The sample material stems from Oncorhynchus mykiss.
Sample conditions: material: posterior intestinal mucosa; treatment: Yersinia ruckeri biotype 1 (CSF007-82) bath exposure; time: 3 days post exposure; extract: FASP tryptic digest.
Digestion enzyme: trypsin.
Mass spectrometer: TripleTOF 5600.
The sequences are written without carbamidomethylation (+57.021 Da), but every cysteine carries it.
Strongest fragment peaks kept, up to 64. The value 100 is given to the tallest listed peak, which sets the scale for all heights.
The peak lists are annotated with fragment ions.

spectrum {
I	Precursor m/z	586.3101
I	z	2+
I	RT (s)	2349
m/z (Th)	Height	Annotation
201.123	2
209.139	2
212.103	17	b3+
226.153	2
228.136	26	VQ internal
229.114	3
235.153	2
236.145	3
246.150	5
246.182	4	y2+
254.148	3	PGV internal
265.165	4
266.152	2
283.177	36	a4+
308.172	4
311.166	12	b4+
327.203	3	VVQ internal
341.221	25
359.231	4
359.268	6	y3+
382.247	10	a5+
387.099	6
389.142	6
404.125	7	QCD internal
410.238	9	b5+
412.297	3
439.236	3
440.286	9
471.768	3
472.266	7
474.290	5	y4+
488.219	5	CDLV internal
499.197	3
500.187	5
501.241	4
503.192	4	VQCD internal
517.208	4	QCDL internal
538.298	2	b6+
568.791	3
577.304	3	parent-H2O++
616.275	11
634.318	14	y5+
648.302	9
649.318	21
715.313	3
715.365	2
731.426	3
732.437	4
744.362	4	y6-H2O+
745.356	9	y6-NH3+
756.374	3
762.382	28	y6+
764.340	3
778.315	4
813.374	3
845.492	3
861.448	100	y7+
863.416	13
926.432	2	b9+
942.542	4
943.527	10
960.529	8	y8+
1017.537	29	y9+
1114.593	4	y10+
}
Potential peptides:
- GPGVVQCDLVK | 0.99
Theoretical neutral mass: 1170.6067 Da
Matched intensity: 63%
Backbone bonds with an ion: 9 of 10
Neutral mass: 1170.606 Da
Order not shown by the fragments: V10-K11